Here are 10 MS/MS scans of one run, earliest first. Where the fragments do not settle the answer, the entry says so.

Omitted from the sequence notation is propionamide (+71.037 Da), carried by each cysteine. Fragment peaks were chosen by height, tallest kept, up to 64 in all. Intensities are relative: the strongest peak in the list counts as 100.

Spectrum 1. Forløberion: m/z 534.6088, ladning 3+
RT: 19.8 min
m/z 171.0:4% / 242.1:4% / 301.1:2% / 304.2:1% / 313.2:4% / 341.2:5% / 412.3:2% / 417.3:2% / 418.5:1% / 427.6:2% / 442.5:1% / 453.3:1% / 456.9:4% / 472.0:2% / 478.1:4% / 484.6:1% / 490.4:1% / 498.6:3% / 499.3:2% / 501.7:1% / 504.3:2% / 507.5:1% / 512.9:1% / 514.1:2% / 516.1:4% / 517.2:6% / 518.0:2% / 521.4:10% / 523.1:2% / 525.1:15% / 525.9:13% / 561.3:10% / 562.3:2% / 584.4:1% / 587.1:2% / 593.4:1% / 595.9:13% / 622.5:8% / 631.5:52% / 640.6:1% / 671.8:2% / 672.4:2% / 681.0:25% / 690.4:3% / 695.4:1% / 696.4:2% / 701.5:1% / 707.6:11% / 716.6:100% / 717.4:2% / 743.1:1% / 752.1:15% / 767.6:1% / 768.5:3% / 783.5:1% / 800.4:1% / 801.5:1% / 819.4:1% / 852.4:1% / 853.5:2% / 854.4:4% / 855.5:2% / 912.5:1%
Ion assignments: 417.3 (y3 +LER); 504.3 (y4 +S); 561.3 (y5 +G); 690.4 (y6 +E); 595.9 (y10++); 631.5 (y11++ +A); 681.0 (y12++ +V); 716.6 (y13++ +A); 752.1 (y14++ +A); 171.0 (b2 +VA); 242.1 (b3 +A); 341.2 (b4 +V); 456.9 (b9++); 521.4 (b10++ +E); 707.6 (y13-H2O++); 313.2 (a4); 562.3 (y5 iso1)
Possible identities:
- VAAVAN[+0.9840]KQEEGSLER, moderate
- VAAVANKQ[+0.9840]EEGSLER, very weak
Positional isomers that this scan does not fully resolve.

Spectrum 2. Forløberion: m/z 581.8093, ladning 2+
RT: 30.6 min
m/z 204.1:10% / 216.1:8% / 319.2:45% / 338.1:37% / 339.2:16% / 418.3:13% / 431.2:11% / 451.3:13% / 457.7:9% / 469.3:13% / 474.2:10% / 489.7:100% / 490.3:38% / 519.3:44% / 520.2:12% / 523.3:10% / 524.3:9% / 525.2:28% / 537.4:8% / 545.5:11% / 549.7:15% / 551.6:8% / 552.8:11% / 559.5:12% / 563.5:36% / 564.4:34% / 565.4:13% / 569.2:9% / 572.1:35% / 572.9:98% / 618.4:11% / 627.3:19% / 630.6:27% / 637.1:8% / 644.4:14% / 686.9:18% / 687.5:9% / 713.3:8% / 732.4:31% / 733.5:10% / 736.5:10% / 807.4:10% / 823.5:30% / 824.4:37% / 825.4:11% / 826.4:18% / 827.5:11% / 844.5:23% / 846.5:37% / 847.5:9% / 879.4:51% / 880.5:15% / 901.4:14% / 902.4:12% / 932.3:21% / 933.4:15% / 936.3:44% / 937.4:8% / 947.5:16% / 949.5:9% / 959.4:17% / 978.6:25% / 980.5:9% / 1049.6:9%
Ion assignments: 204.1 (y2 +GK); 319.2 (y3 +N[+0.9840]); 418.3 (y4 +V); 519.3 (y5 +T); 618.4 (y6 +V); 732.4 (y7 +N); 879.4 (y8 +M[+15.9949]); 978.6 (y9 +V); 489.7 (y9++); 1049.6 (y10 +A); 525.2 (y10++); 431.2 (b4); 644.4 (b6 +NV); 844.5 (b8 +TV); 959.4 (b9 +N[+0.9840]); 627.3 (b6-NH3); 826.4 (b8-H2O); 572.9 (parent-H2O++); 520.2 (y5 iso1); 733.5 (y7 iso1); 827.5 (b8-H2O iso1); 880.5 (y8 iso1)
Possible identities:
- LAVM[+15.9949]NVTVN[+0.9840]GK, very strong

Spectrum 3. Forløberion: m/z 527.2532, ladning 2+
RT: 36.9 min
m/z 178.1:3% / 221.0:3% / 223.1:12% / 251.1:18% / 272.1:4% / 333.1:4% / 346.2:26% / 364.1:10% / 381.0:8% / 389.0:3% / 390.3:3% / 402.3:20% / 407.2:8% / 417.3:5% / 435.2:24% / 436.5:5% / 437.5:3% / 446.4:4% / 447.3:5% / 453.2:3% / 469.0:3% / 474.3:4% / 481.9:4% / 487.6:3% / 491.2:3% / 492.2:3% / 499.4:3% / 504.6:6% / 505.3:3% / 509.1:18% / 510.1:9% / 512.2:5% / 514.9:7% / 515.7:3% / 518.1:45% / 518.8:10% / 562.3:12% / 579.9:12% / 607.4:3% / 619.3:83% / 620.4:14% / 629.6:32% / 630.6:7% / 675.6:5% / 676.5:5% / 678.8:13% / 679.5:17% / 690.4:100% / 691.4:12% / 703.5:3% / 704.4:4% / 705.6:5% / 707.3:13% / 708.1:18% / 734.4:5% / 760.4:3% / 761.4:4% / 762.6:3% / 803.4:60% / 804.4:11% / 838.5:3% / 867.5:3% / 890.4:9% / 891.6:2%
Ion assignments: 333.1 (y2 +WK); 447.3 (y3 +N); 562.3 (y4 +N[+0.9840]); 619.3 (y5 +G); 690.4 (y6 +A); 803.4 (y7 +I); 402.3 (y7++); 890.4 (y8 +S); 251.1 (b2 +YS); 364.1 (b3 +I); 435.2 (b4 +A); 492.2 (b5 +G); 607.4 (b6 +N[+0.9840]); 346.2 (b3-H2O); 474.3 (b5-H2O); 223.1 (a2); 407.2 (a4); 518.1 (parent-H2O++); 620.4 (y5 iso1); 691.4 (y6 iso1); 804.4 (y7 iso1); 891.6 (y8 iso1)
Possible identities:
- YSIAGN[+0.9840]NWK, strong

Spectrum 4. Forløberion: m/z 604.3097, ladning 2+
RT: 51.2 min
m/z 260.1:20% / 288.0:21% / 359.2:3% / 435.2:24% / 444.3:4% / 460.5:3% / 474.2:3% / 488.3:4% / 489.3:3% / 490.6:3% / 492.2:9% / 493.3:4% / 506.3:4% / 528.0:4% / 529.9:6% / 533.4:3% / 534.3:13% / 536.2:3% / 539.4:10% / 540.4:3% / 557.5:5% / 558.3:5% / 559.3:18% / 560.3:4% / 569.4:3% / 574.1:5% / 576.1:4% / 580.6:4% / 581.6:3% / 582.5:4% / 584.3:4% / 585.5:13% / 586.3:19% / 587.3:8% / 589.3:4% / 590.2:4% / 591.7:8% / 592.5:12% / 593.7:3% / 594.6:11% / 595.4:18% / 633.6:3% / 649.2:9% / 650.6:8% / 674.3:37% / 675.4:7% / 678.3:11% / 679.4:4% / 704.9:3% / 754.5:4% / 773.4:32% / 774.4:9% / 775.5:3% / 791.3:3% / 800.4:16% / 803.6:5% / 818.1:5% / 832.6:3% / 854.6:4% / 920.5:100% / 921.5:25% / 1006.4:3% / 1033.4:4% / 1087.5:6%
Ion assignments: 444.3 (y4); 559.3 (y5 +N[+0.9840]); 674.3 (y6 +D); 773.4 (y7 +V); 920.5 (y8 +F); 288.0 (b2 +CI); 435.2 (b3 +F); 534.3 (b4 +V); 649.2 (b5 +D); 260.1 (a2); 506.3 (a4); 595.4 (parent-H2O++); 560.3 (y5 iso1); 675.4 (y6 iso1); 774.4 (y7 iso1); 921.5 (y8 iso1)
Possible identities:
- CIFVDN[+0.9840]GLVR, strong

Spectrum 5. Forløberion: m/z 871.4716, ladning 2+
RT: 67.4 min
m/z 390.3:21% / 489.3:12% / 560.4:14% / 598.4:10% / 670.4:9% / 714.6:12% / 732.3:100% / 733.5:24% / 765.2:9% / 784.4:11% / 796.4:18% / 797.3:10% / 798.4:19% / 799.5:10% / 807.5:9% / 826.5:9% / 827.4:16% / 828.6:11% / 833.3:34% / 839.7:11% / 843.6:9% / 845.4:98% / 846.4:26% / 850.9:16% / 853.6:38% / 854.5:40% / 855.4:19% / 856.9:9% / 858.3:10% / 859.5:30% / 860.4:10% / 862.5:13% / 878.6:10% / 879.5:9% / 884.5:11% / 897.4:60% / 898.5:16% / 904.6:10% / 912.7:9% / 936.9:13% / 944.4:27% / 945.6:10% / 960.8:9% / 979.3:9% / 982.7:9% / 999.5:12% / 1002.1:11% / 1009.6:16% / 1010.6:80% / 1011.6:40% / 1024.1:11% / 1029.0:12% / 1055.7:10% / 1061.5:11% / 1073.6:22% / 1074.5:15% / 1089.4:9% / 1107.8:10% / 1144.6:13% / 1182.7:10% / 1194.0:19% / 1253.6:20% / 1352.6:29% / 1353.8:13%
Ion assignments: 390.3 (y4); 489.3 (y5 +V); 560.4 (y6 +A); 732.3 (y8 +N[+0.9840]G); 845.4 (y9 +L); 944.4 (y10 +V); 1073.6 (y11 +E); 1144.6 (y12 +A); 598.4 (b5); 798.4 (b7 +AE); 897.4 (b8 +V); 1010.6 (b9 +L); 1182.7 (b11 +N[+0.9840]G); 1253.6 (b12 +A); 1352.6 (b13 +V); 827.4 (y9-H2O); 862.5 (parent-H2O++); 733.5 (y8 iso1); 799.5 (b7 iso1); 828.6 (y9-H2O iso1); 846.4 (y9 iso1); 898.5 (b8 iso1); 945.6 (y10 iso1); 1011.6 (b9 iso1); 1074.5 (y11 iso1); 1353.8 (b13 iso1)
Possible identities:
- IIEELAEVLN[+0.9840]GAVGASR, strong

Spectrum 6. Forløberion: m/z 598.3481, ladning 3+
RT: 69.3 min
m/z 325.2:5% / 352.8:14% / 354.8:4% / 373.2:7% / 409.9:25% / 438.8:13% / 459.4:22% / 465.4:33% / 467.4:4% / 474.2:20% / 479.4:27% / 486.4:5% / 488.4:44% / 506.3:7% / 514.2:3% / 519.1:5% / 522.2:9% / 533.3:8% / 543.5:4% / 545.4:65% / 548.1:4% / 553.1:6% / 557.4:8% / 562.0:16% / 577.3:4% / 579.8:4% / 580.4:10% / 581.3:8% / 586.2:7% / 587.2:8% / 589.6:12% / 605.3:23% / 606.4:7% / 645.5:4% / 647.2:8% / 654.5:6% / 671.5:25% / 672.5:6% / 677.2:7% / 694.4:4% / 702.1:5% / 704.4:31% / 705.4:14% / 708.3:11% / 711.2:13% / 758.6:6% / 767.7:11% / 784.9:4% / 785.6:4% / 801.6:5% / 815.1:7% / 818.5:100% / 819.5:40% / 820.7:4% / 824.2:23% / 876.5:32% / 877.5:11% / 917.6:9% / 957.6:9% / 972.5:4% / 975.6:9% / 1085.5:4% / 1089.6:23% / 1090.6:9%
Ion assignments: 373.2 (y3 +LLK); 486.4 (y4 +I); 557.4 (y5 +A); 671.5 (y6 +N); 818.5 (y7 +F); 409.9 (y7++); 917.6 (y8 +V); 459.4 (y8++); 1089.6 (y10 +N[+0.9840]G); 545.4 (y10++); 784.9 (y15++); 506.3 (b5); 605.3 (b6 +V); 704.4 (b7 +V); 352.8 (b7++); 876.5 (b9 +N[+0.9840]G); 438.8 (b9++); 975.6 (b10 +V); 562.0 (b11++ +F); 711.2 (b14++ +NAI); 767.7 (b15++ +L); 824.2 (b16++ +L); 577.3 (a6); 479.4 (b10-H2O++ or y9-NH3++); 957.6 (b10-H2O or y9-NH3); 606.4 (b6 iso1); 672.5 (y6 iso1); 705.4 (b7 iso1); 819.5 (y7 iso1); 877.5 (b9 iso1); 1090.6 (y10 iso1)
Possible identities:
- SHPLAVVN[+0.9840]GVFNAILLK, very strong

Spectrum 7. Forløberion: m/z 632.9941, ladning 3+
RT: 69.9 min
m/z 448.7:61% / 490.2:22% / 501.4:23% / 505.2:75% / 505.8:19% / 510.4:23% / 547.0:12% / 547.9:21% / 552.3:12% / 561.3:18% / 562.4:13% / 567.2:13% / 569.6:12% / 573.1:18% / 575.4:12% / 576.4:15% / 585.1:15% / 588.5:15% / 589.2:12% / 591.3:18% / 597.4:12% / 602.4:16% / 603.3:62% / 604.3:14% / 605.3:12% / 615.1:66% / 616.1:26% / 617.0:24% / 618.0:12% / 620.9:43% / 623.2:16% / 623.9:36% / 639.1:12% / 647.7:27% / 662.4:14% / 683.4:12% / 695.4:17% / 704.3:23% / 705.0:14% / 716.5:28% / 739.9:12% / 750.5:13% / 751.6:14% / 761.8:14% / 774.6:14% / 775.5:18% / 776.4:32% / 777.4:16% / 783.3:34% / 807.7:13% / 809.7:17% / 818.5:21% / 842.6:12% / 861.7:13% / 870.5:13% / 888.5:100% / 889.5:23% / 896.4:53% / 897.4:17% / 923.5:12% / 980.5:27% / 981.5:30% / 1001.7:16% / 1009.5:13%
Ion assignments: 490.2 (y4); 603.3 (y5 +L); 716.5 (y6 +L); 888.5 (y8 +N[+0.9840]G); 501.4 (y9++ +I); 567.2 (b5); 783.3 (b7 +SE); 896.4 (b8 +L); 448.7 (b8++); 1009.5 (b9 +I); 505.2 (b9++); 591.3 (b11++ +N[+0.9840]G); 704.3 (b13++ +LL); 818.5 (b15++ +DI); 604.3 (y5 iso1); 889.5 (y8 iso1); 897.4 (b8 iso1)
Possible identities:
- HSDNLSELIN[+0.9840]GLLDISR, moderate

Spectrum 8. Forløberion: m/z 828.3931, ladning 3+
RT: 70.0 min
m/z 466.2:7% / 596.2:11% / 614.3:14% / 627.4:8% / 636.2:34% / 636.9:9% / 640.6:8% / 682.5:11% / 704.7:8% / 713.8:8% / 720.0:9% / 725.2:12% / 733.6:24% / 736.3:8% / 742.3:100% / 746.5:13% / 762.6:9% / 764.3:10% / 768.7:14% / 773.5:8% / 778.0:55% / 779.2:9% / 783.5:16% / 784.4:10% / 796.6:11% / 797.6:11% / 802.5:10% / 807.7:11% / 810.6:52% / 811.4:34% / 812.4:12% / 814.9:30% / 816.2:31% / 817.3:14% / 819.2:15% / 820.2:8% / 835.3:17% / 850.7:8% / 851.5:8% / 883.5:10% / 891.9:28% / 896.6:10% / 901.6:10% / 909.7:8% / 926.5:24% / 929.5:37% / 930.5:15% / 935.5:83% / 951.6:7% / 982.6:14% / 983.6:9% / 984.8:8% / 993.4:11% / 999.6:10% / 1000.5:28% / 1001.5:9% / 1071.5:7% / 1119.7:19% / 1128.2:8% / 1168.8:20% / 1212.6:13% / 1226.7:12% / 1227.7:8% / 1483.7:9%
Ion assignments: 682.5 (y6); 783.5 (y7 +T); 466.2 (y8++ +F); 636.2 (y11++ +PED); 1483.7 (y13 +PD); 742.3 (y13++); 778.0 (y14++ +A); 835.3 (y15++ +D); 891.9 (y16++ +L); 935.5 (y17++ +S); 614.3 (b5); 929.5 (b8 +SLD); 1000.5 (b9 +A); 1212.6 (b11 +PD); 720.0 (b13++ +PE); 850.7 (b15++ +DF); 1119.7 (b20++); 627.4 (y11-H2O++); 596.2 (b5-H2O); 982.6 (b9-H2O); 901.6 (b16++ or a8); 784.4 (y7 iso1); 983.6 (b9-H2O iso1); 1001.5 (b9 iso1)
Possible identities:
- WLNTVSLDAPDPEDFTN[+0.9840]GTYVK, strong

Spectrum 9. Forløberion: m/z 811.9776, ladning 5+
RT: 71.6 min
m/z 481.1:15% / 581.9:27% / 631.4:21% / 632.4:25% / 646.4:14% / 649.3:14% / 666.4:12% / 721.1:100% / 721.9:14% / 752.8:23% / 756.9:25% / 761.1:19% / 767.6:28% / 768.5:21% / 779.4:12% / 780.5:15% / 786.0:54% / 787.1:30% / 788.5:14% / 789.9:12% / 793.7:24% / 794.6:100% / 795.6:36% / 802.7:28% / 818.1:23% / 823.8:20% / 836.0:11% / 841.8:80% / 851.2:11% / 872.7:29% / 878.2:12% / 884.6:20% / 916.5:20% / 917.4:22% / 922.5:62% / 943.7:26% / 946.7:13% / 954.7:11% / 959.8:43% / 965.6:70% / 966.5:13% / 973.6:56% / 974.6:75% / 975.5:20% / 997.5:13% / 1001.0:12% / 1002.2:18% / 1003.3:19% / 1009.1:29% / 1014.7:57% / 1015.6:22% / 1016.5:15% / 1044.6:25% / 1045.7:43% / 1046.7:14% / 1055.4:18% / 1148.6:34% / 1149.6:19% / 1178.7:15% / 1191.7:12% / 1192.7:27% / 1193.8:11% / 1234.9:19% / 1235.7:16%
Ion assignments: 1014.7 (y9); 721.1 (y13++); 794.6 (y14++ +F); 851.2 (y15++ +L); 841.8 (y23+++); 922.5 (y25+++ +NQ); 965.6 (y26+++ +E); 884.6 (b7); 581.9 (b9++ +MF); 646.4 (b10++ +E); 767.6 (b12++ +NQ); 786.0 (b20+++); 1234.9 (b21++ +L); 788.5 (y7-H2O); 943.7 (y8 or y17++); 997.5 (b8-H2O or y9-NH3)
Possible identities:
- NYHAWDPMFENQTN[+0.9840]GHIINALFPQSNAHNIDLM[+15.9949]GK selected as M+1, very weak
- N[+0.9840]YHAWDPMFENQTNGHIINALFPQSNAHNIDLM[+15.9949]GK selected as M+1, very weak
- NYHAWDPMFEN[+0.9840]QTNGHIINALFPQSNAHNIDLM[+15.9949]GK selected as M+1, very weak
- NYHAWDPMFENQTNGHIINALFPQSNAHN[+0.9840]IDLM[+15.9949]GK selected as M+1, very weak

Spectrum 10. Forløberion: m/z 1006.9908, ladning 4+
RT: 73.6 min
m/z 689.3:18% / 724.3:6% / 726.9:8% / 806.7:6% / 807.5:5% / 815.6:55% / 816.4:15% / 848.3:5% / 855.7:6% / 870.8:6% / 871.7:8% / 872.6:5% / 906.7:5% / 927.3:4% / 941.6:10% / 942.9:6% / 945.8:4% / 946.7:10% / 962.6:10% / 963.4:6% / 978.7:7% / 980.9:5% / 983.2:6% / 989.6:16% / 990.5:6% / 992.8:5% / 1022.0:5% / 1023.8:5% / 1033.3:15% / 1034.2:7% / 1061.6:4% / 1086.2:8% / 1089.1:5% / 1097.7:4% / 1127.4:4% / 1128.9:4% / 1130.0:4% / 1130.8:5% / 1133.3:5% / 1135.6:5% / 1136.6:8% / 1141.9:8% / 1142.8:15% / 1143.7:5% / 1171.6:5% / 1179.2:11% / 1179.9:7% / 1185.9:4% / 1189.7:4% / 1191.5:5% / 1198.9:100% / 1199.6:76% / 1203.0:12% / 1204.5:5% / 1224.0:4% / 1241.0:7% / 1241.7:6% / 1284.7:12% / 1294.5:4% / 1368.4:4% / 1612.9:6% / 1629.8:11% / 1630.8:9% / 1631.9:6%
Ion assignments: 848.3 (y7); 962.6 (y8 +N); 1629.8 (y14); 815.6 (y14++); 1179.2 (y21++); 941.6 (b18++); 1198.9 (b22++); 1284.7 (b35+++); 1171.6 (y10-H2O); 989.6 (b19-H2O++); 963.4 (y8 iso1); 1630.8 (y14 iso1)
Possible identities:
- GILFHDYTVDDHGVVAAANCIIPTNQNINNLEADMR, moderate

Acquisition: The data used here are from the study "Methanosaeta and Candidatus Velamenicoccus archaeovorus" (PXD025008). The digest was prepared with trypsin. Recorded with CID fragmentation (instrument: LTQ Orbitrap Velos). Fragment masses are of low resolution, good to about 0.5 m/z.